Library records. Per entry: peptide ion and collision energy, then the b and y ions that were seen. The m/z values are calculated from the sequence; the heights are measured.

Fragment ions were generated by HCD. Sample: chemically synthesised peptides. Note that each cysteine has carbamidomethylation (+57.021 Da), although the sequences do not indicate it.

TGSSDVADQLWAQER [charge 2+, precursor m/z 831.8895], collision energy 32
> 159.0764 13 b2,
> 175.1190 41 y1,
> 246.1084 7 b3,
> 304.1616 13 y2,
> 432.2201 17 y3,
> 448.1674 25 b5,
> 503.2572 39 y4,
> 547.2358 7 b6,
> 689.3365 58 y5,
> 733.2999 6 b8,
> 802.4206 35 y6,
> 930.4792 40 y7,
> 974.4425 8 b10,
> 1045.5061 53 y8,
> 1116.5432 100 y9,
> 1215.6117 24 y10,
> 1330.6385 20 y11,
> 1417.6707 8 y12

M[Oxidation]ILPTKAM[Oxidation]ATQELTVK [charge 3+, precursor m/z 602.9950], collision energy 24
> 147.1128 6 y1,
> 246.1812 1 y2,
> 261.1267 25 b2,
> 347.2289 1 y3,
> 374.2108 25 b3,
> 459.7430 1 b8^2,
> 460.3130 1 y4,
> 471.2636 3 b4,
> 495.2616 2 b9^2,
> 518.7708 1 y9^2,
> 545.7854 1 b10^2,
> 554.2894 1 y10^2,
> 589.3555 1 y5,
> 618.3369 2 y11^2,
> 668.8607 2 y12^2,
> 674.3360 1 b12^2,
> 717.3871 100 y13^2,
> 730.8780 1 b13^2,
> 773.9291 60 y14^2,
> 781.4019 3 b14^2,
> 818.4618 7 y7,
> 830.4711 3 y15^2,
> 889.4989 2 y8,
> 989.5158 1 b9,
> 1036.5343 1 y9,
> 1107.5714 1 y10

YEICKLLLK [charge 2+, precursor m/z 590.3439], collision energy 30
> 147.1128 39 y1,
> 260.1969 25 y2,
> 293.1132 100 b2,
> 373.2809 11 y3,
> 387.7489 7 y6^2,
> 404.2071 1 b6^2,
> 406.1973 8 b3,
> 444.2910 47 y7^2,
> 486.3650 11 y4,
> 508.8123 26 y8^2,
> 566.2279 4 b4,
> 614.4600 17 y5,
> 694.3229 4 b5,
> 774.4906 63 y6,
> 807.4069 15 b6,
> 887.5746 87 y7,
> 920.4910 23 b7,
> 1016.6172 17 y8,
> 1033.5751 12 b8

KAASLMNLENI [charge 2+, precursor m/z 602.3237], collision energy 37
> 132.1019 48 y1,
> 200.1394 57 b2,
> 246.1448 60 y2,
> 271.1765 16 b3,
> 301.6702 3 b6^2,
> 358.2085 12 b4,
> 358.6916 3 b7^2,
> 375.1874 3 y3,
> 415.2336 5 b8^2,
> 471.2926 66 b5,
> 602.3331 71 b6,
> 716.3760 100 b7,
> 829.4600 43 b8,
> 958.5026 21 b9,
> 1072.5455 6 b10

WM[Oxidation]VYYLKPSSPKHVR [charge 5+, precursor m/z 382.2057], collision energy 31
> 175.1190 31 y1,
> 206.1268 10 y3^2,
> 212.8029 2 y5^3,
> 270.1743 2 y4^2,
> 274.1874 13 y2,
> 303.1751 12 y8^3,
> 318.7007 20 y5^2,
> 334.1220 45 b2,
> 345.8734 3 y9^3,
> 362.2166 16 y6^2,
> 405.7327 14 y7^2,
> 411.2463 37 y3,
> 433.1904 26 b3,
> 437.9226 11 y11^3,
> 454.2591 100 y8^2,
> 492.2770 4 y12^3,
> 518.3065 33 y9^2,
> 539.3412 9 y4,
> 549.2781 6 b8^2,
> 574.8486 4 y10^2,
> 578.3008 24 b14^3,
> 592.7941 2 b9^2,
> 596.2537 2 b4,
> 636.3940 27 y5,
> 656.3802 1 y11^2,
> 723.4260 11 y6,
> 810.4581 23 y7,
> 907.5108 24 y8

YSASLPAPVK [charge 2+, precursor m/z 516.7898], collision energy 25
> 147.1128 6 y1,
> 246.1812 1 y2,
> 251.1026 55 b2,
> 256.1656 1 y5^2,
> 312.7076 2 y6^2,
> 322.1397 4 b3,
> 343.2340 22 y3,
> 356.2236 1 y7^2,
> 391.7422 2 y8^2,
> 409.1718 7 b4,
> 414.2711 4 y4,
> 435.2582 1 y9^2,
> 511.3239 100 y5,
> 522.2559 6 b5,
> 619.3086 1 b6,
> 624.4079 18 y6,
> 690.3457 1 b7,
> 711.4399 47 y7,
> 782.4771 92 y8,
> 787.3985 1 b8,
> 869.5091 47 y9,
> 886.4669 1 b9

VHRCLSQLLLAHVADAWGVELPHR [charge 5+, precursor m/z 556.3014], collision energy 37
> 175.1190 37 y1,
> 205.1190 15 y3^2,
> 237.1346 12 b2,
> 261.6610 4 y4^2,
> 312.1779 14 y2,
> 333.6789 2 b5^2,
> 377.1949 4 b6^2,
> 409.2306 100 y3,
> 441.2242 17 b7^2,
> 476.9346 5 b12^3,
> 497.7662 30 b8^2,
> 522.3147 32 y4,
> 554.3082 22 b9^2,
> 571.9788 10 b15^3,
> 610.8502 9 b10^2,
> 646.3688 13 b11^2,
> 651.3573 49 y5,
> 666.3504 3 b5,
> 676.6914 2 b18^3,
> 714.8983 18 b12^2,
> 750.4257 11 y6,
> 753.3824 6 b6,
> 764.4325 11 b13^2,
> 799.9510 7 b14^2,
> 807.4471 17 y7,
> 857.4645 30 b15^2,
> 881.4410 5 b7,
> 892.9830 14 b16^2,
> 893.4747 19 y23^3,
> 994.5251 5 b8,
> 1014.5334 12 b18^2,
> 1107.6091 5 b9,
> 1220.6932 5 b10,
> 1291.7303 13 b11

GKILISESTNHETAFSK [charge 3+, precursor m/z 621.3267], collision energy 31
> 147.1128 18 y1,
> 186.1237 99 b2,
> 234.1448 28 y2,
> 299.2078 61 b3,
> 381.2133 11 y3,
> 410.2034 5 y7^2,
> 412.2918 24 b4,
> 452.2504 6 y4,
> 467.2249 2 y8^2,
> 517.7487 3 y9^2,
> 525.3759 9 b5,
> 553.2980 10 y5,
> 561.2647 16 y10^2,
> 625.7860 8 y11^2,
> 655.3409 3 b12^2,
> 669.3021 93 y12^2,
> 682.3406 14 y6,
> 705.8648 5 b13^2,
> 725.8441 98 y13^2,
> 741.3834 4 b14^2,
> 782.3861 100 y14^2,
> 819.3995 9 y7,
> 838.9282 62 y15^2,
> 933.4424 8 y8,
> 1034.4901 6 y9,
> 1121.5222 13 y10,
> 1250.5648 7 y11,
> 1337.5968 19 y12,
> 1450.6809 6 y13

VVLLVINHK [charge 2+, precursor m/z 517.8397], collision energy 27
> 147.1128 3 y1,
> 199.1441 68 b2,
> 284.1717 6 y2,
> 305.6872 2 y5^2,
> 312.2282 37 b3,
> 362.2292 5 y6^2,
> 398.2146 10 y3,
> 418.7713 60 y7^2,
> 425.3122 15 b4,
> 468.3055 15 y8^2,
> 511.2987 30 y4,
> 524.3807 6 b5,
> 610.3671 59 y5,
> 637.4647 1 b6,
> 723.4512 58 y6,
> 751.5076 1 b7,
> 836.5353 100 y7,
> 888.5665 1 b8,
> 935.6036 5 y8

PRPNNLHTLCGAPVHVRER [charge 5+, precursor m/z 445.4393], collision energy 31
> 175.1190 16 y1,
> 233.1321 4 b4^2,
> 254.1611 6 b2,
> 280.1692 2 y4^2,
> 298.1752 11 y7^3,
> 310.8350 4 b8^3,
> 348.6986 11 y5^2,
> 394.2050 2 y10^3,
> 398.2328 11 y6^2,
> 415.2250 12 b7^2,
> 446.7592 100 y7^2,
> 460.2627 2 y3,
> 465.7488 18 b8^2,
> 482.2778 5 y8^2,
> 510.7885 14 y9^2,
> 522.2909 8 b9^2,
> 555.6194 4 b15^3,
> 579.2997 3 b5,
> 590.8038 9 y10^2,
> 602.3062 4 b10^2,
> 630.8170 14 b11^2,
> 692.3839 5 b6